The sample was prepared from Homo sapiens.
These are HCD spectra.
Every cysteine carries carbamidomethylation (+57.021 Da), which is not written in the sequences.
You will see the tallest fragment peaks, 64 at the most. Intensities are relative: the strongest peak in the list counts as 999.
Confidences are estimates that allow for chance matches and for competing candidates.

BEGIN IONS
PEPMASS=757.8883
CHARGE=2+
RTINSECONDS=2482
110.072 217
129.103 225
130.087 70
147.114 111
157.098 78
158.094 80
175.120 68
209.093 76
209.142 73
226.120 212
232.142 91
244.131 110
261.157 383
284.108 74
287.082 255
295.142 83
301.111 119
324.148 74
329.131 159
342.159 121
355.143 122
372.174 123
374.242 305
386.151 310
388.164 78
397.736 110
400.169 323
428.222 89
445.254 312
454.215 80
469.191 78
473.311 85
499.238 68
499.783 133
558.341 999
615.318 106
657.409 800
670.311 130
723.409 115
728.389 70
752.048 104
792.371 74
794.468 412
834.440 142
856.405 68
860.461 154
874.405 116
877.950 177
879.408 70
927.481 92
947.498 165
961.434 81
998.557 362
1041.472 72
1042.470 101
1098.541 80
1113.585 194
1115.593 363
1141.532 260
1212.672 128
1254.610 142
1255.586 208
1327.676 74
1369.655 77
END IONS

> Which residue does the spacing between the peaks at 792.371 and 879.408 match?
The spacing of 87.037 matches serine (S), whose residue mass is 87.032.

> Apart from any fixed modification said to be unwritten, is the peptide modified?
Nope.

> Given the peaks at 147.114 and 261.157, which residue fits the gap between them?
The peaks are 114.043 apart, matching asparagine (N) with residue mass 114.043.

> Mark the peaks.
110.072 = imm. H, 129.103 = a2, 130.087 = y1-NH3, 147.114 = y1, 157.098 = b2, 244.131 = y2-NH3, 261.157 = y2, 374.242 = y3, 388.164 = HSY internal, 473.311 = y4, 615.318 = y11²⁺, 723.409 = y6, 792.371 = b8, 860.461 = y7, 879.408 = b9, 947.498 = y8, 1042.470 = b10, 1115.593 = y10, 1141.532 = b11, 1254.610 = b12

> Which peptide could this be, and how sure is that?
- VGENPASHSYVLNK (confidence 99%)

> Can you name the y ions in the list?
y1, y2, y3, y4, y6, y7, y8, y10 and y11.

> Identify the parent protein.
Bifunctional methylenetetrahydrofolate dehydrogenase/cyclohydrolase, mitochondrial (MTHFD2, P13995), residues 75 to 88.

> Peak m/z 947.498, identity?
Ion: y8. m/z: 947.498. Corresponds to the last 8 residues (SHSYVLNK), charge 1+.